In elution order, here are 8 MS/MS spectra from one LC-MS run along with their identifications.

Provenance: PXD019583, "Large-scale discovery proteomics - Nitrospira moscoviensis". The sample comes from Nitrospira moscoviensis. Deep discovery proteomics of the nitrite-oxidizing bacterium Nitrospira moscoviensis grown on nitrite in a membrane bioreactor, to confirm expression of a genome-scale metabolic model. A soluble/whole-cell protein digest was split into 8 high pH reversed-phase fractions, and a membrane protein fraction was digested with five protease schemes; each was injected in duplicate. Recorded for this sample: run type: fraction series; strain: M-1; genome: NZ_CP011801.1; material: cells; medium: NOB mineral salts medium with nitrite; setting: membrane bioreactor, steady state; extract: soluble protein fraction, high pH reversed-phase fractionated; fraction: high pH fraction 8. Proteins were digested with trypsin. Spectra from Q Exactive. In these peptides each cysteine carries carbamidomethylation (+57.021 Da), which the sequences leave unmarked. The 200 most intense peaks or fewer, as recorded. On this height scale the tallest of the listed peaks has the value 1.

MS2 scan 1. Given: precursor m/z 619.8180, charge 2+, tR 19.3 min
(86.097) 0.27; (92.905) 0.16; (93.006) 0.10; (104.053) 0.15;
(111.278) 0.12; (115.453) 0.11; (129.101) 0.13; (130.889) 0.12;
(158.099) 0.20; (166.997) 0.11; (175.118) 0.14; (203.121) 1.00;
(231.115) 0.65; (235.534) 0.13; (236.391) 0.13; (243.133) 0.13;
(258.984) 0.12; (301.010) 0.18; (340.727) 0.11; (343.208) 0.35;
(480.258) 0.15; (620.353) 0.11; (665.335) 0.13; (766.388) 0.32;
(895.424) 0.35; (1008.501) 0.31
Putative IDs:
1) MVLETGQHPAR (0.99)
Fragment annotation: 175.118 = y1+, 343.208 = y3+, 480.258 = y4+, 665.335 = y6+, 766.388 = y7+, 895.424 = y8+, 1008.501 = y9+, 231.115 = b2+, 203.121 = a2+, 243.133 = internal LE, 86.097 = Imm-L/I, 104.053 = Imm-M

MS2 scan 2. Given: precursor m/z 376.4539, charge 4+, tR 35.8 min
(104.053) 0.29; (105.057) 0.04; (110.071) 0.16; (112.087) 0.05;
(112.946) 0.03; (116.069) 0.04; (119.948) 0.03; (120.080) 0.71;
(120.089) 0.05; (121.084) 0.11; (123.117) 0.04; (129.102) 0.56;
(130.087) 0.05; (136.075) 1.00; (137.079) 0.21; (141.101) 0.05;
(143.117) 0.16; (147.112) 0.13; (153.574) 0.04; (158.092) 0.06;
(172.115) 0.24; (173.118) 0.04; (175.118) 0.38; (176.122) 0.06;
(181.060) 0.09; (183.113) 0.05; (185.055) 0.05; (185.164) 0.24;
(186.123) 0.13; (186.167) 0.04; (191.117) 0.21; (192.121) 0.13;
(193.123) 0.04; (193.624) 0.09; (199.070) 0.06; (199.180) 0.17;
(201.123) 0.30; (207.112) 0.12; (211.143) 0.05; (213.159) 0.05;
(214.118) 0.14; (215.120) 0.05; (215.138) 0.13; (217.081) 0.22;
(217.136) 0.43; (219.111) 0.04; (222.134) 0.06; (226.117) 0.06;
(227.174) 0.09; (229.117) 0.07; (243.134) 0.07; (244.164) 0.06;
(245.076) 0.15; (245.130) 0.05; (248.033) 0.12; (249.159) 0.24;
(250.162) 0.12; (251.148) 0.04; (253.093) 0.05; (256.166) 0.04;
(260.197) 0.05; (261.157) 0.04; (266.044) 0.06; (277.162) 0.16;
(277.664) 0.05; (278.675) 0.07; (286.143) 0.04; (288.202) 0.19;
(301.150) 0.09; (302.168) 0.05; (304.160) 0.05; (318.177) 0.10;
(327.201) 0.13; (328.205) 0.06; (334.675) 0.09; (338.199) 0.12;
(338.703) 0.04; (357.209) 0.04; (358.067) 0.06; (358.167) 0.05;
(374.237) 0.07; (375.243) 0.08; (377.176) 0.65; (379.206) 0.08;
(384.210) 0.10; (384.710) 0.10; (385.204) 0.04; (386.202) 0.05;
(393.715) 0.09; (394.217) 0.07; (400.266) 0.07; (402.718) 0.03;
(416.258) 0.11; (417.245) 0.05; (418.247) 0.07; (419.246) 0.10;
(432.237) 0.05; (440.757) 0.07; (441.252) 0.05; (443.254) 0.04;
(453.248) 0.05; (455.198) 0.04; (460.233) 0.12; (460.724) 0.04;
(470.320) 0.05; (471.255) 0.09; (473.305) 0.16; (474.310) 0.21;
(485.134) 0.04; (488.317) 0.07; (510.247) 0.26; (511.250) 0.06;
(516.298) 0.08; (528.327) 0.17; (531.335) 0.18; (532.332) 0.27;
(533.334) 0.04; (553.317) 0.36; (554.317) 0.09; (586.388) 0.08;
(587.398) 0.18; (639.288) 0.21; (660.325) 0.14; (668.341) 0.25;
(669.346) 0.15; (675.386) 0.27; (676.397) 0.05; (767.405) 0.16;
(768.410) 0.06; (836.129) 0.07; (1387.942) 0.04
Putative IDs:
1) GKDIGLDEFQRPK (0.99)
Fragment annotation: 147.112 = y1+, 244.164 = y2+, 400.266 = y3+, 528.327 = y4+, 675.386 = y5+, 338.199 = y5++, 402.718 = y6++, 460.233 = y7++, 186.123 = b2+, 301.150 = b3+, 471.255 = b5+, 129.102 = y1-H2O+, 130.087 = y1-NH3+, 393.715 = y6-H2O++, 453.248 = b5-H2O+, 112.087 = Imm-R-NH3, 120.080 = Imm-F, 121.084 = Imm-F iso1, 338.703 = y5++ iso1, 394.217 = y6-H2O++ iso1

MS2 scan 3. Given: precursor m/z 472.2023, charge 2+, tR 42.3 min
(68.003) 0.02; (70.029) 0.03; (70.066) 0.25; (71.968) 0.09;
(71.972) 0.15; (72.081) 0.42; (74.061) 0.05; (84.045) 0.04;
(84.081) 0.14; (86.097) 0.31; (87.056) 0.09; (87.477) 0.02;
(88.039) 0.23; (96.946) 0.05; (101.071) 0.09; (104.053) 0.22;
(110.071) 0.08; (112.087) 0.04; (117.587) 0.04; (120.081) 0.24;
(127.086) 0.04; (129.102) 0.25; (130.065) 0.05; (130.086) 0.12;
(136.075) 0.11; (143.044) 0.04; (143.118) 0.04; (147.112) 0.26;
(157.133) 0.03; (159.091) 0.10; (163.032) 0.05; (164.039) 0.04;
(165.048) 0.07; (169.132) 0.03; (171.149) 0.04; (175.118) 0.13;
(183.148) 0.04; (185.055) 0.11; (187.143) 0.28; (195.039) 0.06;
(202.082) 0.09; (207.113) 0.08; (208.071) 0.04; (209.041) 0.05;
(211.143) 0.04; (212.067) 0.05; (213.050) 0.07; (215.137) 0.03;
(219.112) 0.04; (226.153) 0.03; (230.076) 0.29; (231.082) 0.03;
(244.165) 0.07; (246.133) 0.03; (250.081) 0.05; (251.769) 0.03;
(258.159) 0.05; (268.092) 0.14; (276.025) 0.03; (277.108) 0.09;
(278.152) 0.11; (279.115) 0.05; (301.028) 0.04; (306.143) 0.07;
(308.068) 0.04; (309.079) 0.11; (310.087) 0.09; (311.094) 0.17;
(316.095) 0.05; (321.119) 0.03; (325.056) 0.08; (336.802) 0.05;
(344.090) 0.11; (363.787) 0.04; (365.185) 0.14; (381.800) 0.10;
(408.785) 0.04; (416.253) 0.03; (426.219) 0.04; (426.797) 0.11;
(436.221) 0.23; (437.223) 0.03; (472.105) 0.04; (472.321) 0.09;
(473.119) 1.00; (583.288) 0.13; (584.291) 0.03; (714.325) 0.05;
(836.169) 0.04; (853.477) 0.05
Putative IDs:
1) DNMFASMK (0.99)
Fragment annotation: 147.112 = y1+, 278.152 = y2+, 365.185 = y3+, 436.221 = y4+, 583.288 = y5+, 714.325 = y6+, 230.076 = b2+, 129.102 = y1-H2O+, 130.086 = y1-NH3+, 212.067 = b2-H2O+, 213.050 = b2-NH3+, 344.090 = b3-NH3+, 88.039 = a1+, 202.082 = a2+, 306.143 = internal FAS, 84.081 = Imm-K-NH3, 87.056 = Imm-N, 104.053 = Imm-M, 120.081 = Imm-F, 231.082 = b2+ iso1, 437.223 = y4+ iso1, 584.291 = y5+ iso1

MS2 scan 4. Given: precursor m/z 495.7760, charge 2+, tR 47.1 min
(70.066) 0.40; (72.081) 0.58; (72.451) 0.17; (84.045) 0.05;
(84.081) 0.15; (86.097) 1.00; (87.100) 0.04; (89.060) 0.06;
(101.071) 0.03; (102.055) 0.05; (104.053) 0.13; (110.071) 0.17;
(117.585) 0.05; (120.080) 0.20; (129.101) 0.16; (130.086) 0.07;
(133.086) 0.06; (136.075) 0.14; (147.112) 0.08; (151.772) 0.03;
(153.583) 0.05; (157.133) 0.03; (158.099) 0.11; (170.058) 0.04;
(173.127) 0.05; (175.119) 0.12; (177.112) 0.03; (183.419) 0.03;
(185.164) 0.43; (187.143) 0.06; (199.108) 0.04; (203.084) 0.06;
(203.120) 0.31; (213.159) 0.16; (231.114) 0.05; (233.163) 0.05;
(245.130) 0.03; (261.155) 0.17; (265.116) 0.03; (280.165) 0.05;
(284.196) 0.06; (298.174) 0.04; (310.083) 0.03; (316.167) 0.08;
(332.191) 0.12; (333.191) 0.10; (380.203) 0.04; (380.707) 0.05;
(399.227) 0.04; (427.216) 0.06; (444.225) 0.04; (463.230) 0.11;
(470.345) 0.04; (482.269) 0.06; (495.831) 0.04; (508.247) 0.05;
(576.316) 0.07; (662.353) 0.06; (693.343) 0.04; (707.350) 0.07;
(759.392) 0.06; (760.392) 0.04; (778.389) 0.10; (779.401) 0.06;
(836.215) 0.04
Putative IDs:
1) VLAMIMAGGK (0.99)
Fragment annotation: 147.112 = y1+, 261.155 = y3+, 332.191 = y4+, 463.230 = y5+, 576.316 = y6+, 707.350 = y7+, 778.389 = y8+, 213.159 = b2+, 284.196 = b3+, 129.101 = y1-H2O+, 130.086 = y1-NH3+, 185.164 = a2+, 203.084 = internal AM, 245.130 = internal MI, 316.167 = internal LAM, 72.081 = Imm-V, 84.081 = Imm-K-NH3, 86.097 = Imm-L/I, 104.053 = Imm-M, 87.100 = Imm-L/I iso1

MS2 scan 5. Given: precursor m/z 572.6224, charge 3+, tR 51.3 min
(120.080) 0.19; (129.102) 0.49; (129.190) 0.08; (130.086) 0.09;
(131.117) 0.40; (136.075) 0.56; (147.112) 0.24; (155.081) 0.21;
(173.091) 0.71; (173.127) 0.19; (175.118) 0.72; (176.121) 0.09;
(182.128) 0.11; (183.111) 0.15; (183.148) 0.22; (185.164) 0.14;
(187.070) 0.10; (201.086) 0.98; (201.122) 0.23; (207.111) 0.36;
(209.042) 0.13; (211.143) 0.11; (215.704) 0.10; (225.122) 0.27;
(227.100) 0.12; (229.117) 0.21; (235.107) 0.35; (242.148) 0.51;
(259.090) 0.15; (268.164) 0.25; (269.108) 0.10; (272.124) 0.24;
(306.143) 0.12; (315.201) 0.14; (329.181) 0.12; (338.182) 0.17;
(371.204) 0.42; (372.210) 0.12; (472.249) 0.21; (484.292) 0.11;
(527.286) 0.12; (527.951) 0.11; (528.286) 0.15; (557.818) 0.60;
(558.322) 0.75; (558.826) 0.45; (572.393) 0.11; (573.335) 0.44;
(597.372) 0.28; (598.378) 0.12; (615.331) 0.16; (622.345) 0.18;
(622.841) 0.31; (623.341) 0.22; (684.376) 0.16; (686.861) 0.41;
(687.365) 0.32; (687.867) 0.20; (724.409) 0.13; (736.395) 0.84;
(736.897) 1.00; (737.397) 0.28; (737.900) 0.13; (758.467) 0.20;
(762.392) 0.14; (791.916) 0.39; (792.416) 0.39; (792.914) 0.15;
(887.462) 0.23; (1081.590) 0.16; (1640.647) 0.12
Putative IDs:
1) AEAYAEAGADAVLIHSK (0.90)
Fragment annotation: 147.112 = y1+, 371.204 = y3+, 484.292 = y4+, 597.372 = y5+, 1081.590 = y11+, 201.086 = b2+, 272.124 = b3+, 129.102 = y1-H2O+, 130.086 = y1-NH3+, 173.091 = a2+, 306.143 = internal AYA, 338.182 = internal IHS, 136.075 = Imm-Y, 372.210 = y3+ iso1, 598.378 = y5+ iso1

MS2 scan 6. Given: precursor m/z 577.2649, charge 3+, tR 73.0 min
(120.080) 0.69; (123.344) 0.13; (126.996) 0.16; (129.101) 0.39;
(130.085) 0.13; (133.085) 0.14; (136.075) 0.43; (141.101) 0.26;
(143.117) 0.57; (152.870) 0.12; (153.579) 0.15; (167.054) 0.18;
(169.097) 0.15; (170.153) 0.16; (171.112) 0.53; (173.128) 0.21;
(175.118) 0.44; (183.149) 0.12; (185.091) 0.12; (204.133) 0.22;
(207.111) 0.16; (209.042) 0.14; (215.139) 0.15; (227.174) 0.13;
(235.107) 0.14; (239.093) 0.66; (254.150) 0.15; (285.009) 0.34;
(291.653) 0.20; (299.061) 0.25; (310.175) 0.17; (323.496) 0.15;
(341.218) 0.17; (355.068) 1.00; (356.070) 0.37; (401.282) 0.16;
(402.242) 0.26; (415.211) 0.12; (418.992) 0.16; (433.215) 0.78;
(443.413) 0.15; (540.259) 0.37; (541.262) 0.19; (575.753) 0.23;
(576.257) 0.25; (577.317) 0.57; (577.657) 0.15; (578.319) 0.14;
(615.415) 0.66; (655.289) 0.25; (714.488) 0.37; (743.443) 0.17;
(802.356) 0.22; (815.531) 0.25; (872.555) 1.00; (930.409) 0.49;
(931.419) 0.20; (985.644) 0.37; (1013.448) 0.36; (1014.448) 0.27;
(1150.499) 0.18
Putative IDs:
1) APSFIHM[+15.9949]GAFDFMSR (0.90)
Fragment annotation: 175.118 = y1+, 540.259 = y4+, 655.289 = y5+, 802.356 = y6+, 930.409 = y8+, 169.097 = b2+, 1013.448 = y9-CH4SO+, 141.101 = a2+, 120.080 = Imm-F, 541.262 = y4+ iso1, 931.419 = y8+ iso1, 1014.448 = y9-CH4SO+ iso1

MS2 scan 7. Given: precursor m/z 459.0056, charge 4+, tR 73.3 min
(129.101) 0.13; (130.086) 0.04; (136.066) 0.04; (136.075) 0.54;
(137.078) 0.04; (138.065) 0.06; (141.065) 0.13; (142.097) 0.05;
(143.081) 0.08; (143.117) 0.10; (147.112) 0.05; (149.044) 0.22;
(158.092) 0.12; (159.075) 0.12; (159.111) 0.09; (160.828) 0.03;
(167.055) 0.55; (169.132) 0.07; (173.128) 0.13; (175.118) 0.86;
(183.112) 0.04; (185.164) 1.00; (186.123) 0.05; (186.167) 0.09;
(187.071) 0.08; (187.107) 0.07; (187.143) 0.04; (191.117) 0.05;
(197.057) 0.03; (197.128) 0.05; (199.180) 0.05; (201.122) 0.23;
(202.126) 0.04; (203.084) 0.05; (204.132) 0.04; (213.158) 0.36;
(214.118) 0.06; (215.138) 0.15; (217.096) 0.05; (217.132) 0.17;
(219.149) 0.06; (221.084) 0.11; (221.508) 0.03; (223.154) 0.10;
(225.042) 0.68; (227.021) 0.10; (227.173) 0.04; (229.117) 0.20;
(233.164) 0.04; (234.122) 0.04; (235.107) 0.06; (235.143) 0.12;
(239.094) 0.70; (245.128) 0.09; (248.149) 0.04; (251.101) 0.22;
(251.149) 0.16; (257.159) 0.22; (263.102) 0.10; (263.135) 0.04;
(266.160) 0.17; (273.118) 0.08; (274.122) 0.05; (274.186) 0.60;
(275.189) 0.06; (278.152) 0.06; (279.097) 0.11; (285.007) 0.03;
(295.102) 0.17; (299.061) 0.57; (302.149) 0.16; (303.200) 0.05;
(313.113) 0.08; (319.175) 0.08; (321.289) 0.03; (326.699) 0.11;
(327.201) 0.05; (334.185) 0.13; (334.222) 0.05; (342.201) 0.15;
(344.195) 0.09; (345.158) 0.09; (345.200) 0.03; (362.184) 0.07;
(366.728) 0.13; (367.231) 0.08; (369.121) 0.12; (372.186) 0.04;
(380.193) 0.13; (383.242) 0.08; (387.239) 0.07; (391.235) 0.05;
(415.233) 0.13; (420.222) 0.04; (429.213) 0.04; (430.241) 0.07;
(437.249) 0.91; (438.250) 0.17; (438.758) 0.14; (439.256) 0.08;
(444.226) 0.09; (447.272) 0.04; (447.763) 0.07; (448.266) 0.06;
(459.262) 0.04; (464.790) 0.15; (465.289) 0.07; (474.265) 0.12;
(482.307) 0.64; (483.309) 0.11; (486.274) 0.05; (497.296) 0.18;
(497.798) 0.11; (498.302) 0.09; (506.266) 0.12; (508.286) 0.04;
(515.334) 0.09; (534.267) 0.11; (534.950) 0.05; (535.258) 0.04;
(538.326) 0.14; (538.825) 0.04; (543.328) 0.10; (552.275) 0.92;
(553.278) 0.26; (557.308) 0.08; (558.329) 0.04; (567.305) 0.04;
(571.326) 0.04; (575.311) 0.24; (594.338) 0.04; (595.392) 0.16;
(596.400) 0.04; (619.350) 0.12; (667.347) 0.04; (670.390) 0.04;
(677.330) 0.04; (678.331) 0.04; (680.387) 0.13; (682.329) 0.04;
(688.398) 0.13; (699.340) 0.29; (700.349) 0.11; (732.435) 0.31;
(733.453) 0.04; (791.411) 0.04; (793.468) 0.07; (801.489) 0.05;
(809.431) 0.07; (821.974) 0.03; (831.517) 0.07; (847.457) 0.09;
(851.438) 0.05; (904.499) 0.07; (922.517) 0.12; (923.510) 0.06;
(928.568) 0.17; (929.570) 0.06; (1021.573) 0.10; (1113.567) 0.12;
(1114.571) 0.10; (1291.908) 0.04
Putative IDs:
1) LVELHKPFGLFDYVR (0.99)
Fragment annotation: 175.118 = y1+, 274.186 = y2+, 437.249 = y3+, 552.275 = y4+, 699.340 = y5+, 1113.567 = y9+, 213.158 = b2+, 342.201 = b3+, 1021.573 = b9+, 158.092 = y1-NH3+, 257.159 = y2-NH3+, 420.222 = y3-NH3+, 534.267 = y4-H2O+, 851.438 = y7-H2O+, 474.265 = b8-NH3++, 185.164 = a2+, 302.149 = internal PFG, 380.193 = internal ELH, 415.233 = internal PFGL, 430.241 = internal KPFG, 508.286 = internal ELHK, 677.330 = internal PFGLFD, 136.075 = Imm-Y, 137.078 = Imm-Y iso1, 186.167 = a2+ iso1, 275.189 = y2+ iso1, 438.250 = y3+ iso1, 439.256 = y3+ iso2, 553.278 = y4+ iso1, 700.349 = y5+ iso1, 1114.571 = y9+ iso1

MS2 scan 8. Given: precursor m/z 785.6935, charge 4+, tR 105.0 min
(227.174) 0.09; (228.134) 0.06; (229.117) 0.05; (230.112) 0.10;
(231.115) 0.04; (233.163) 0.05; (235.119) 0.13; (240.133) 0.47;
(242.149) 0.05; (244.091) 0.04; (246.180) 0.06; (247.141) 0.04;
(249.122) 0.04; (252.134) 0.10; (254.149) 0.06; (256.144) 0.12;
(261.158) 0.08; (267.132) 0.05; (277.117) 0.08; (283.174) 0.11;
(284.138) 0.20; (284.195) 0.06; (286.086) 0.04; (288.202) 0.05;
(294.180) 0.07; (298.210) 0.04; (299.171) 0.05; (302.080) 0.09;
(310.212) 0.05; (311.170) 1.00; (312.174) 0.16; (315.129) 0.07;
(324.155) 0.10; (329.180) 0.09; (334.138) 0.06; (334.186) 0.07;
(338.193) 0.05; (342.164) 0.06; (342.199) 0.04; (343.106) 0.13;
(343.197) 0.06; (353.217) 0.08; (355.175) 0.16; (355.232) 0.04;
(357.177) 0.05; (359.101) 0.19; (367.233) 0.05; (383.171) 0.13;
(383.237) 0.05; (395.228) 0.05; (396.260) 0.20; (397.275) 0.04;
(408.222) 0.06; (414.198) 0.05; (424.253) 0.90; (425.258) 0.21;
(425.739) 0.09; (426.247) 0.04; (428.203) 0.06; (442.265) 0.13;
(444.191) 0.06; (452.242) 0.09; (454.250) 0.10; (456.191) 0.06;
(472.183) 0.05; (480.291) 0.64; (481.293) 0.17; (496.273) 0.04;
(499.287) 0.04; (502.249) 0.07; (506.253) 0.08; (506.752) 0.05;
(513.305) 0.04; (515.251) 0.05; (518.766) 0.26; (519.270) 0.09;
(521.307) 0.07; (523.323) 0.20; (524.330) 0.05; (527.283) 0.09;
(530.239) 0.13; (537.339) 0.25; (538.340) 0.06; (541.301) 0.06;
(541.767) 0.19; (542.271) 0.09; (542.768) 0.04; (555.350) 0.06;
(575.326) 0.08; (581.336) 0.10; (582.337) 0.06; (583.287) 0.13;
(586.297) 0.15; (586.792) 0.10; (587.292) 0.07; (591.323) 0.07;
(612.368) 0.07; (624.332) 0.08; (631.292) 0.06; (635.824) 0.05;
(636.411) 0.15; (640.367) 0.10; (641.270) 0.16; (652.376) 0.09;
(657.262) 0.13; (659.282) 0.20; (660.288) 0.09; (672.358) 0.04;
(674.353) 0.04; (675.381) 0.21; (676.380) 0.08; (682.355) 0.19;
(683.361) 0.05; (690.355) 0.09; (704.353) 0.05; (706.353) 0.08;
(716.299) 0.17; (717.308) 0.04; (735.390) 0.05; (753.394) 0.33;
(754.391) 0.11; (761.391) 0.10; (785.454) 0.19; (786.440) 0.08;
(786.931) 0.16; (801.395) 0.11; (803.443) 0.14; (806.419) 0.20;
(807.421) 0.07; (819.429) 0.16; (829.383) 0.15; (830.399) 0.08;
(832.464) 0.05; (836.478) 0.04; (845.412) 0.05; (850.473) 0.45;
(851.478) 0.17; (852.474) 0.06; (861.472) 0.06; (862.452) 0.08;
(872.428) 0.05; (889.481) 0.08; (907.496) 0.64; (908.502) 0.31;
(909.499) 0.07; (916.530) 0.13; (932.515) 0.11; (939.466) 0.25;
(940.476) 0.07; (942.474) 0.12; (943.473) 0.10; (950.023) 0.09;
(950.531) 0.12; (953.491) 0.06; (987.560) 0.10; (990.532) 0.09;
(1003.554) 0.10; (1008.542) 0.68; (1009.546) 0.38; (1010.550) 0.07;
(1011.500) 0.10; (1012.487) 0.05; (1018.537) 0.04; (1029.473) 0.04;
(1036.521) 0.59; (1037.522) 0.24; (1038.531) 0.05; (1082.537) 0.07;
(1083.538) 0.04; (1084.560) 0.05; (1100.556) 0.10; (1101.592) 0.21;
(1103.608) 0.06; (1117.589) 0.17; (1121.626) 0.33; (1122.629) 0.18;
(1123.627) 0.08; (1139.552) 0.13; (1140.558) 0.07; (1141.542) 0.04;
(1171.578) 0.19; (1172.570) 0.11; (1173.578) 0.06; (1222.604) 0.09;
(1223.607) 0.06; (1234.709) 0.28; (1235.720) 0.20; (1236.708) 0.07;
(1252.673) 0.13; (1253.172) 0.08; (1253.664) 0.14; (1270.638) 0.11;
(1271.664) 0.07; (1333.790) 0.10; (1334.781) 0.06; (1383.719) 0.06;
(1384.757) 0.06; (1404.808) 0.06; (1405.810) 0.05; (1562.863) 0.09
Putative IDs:
1) LVPAAAIPPGMFEGLLSAAVLLTGPTATPHVK (0.90)
Fragment annotation: 246.180 = y2+, 383.237 = y3+, 480.291 = y4+, 581.336 = y5+, 652.376 = y6+, 850.473 = y8+, 425.739 = y8++, 907.496 = y9+, 454.250 = y9++, 1008.542 = y10+, 1121.626 = y11+, 1234.709 = y12+, 1333.790 = y13+, 1404.808 = y14+, 1562.863 = y16+, 1252.673 = y25++, 310.212 = b3+, 523.323 = b6+, 636.411 = b7+, 832.464 = y8-H2O+, 889.481 = y9-H2O+, 990.532 = y10-H2O+, 1103.608 = y11-H2O+, 230.112 = internal SAA, 240.133 = internal PAA, 242.149 = internal AAV, 252.134 = internal PPG, 284.195 = internal GLL, 311.170 = internal PAAA, 329.180 = internal SAAV, 334.138 = internal FEG, 334.186 = internal PHV, 343.197 = internal LSAA, 353.217 = internal AAIP, 355.232 = internal AAVL, 357.177 = internal TGPT, 383.171 = internal PPGM, 424.253 = internal PAAAI, 521.307 = internal PAAAIP, 530.239 = internal PPGMF, 659.282 = internal PPGMFE, 312.174 = internal PAAA iso1, 425.258 = internal PAAAI iso1, 481.293 = y4+ iso1, 524.330 = b6+ iso1, 582.337 = y5+ iso1, 660.288 = internal PPGMFE iso1, 851.478 = y8+ iso1, 852.474 = y8+ iso2, 908.502 = y9+ iso1, 909.499 = y9+ iso2, 1009.546 = y10+ iso1, 1010.550 = y10+ iso2, 1122.629 = y11+ iso1, 1123.627 = y11+ iso2, 1235.720 = y12+ iso1, 1253.172 = y25++ iso1, 1253.664 = y25++ iso2, 1405.810 = y14+ iso1